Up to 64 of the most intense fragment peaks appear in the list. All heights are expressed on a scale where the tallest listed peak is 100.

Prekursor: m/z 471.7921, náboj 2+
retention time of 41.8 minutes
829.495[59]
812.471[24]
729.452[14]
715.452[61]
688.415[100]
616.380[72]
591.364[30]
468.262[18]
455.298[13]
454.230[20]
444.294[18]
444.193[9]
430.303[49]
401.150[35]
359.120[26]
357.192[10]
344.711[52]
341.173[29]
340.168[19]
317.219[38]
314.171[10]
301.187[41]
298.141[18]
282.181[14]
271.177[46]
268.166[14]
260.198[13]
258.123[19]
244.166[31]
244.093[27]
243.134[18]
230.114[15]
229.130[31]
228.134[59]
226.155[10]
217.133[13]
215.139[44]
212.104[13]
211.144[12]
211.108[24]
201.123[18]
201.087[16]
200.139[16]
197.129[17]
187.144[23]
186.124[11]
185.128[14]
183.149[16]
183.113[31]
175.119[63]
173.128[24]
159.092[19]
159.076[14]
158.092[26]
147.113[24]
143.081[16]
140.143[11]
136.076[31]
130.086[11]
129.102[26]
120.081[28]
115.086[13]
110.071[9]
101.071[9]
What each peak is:
- y1, 147.113
- y2, 260.198
- y3, 317.219
- y4, 430.303
- y5, 616.380
- y6, 715.452
- y7, 829.495
- b2, 228.134
- y1-H2O, 129.102
- y1-NH3, 130.086
- y7-NH3, 812.471
- b2-NH3, 211.108
- a2, 200.139
- int. WLG, 357.192
- Imm-W, 159.092
Assignment: LNVWLGIK, probability 0.99
Molecular formula: C46H75N11O10; Calculated mass: 941.5698 Da; Error: -0.2 ppm; Protein: Phosphatidylinositol 3-kinase regulatory subunit gamma (PIK3R3, Q92569); Organism: Homo sapiens

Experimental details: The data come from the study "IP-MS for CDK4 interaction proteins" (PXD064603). Biological source: Homo sapiens. Sample conditions: strain: HEK-293T; material: cells; genotype: Flag-CDK4 overexpression; treatment: anti-Flag immunoprecipitation; time: 48 h after transfection; extract: Flag M2-agarose pull-down, SDS-PAGE. Proteolysis was carried out with trypsin. Run on Orbitrap Fusion Lumos, fragmented with HCD.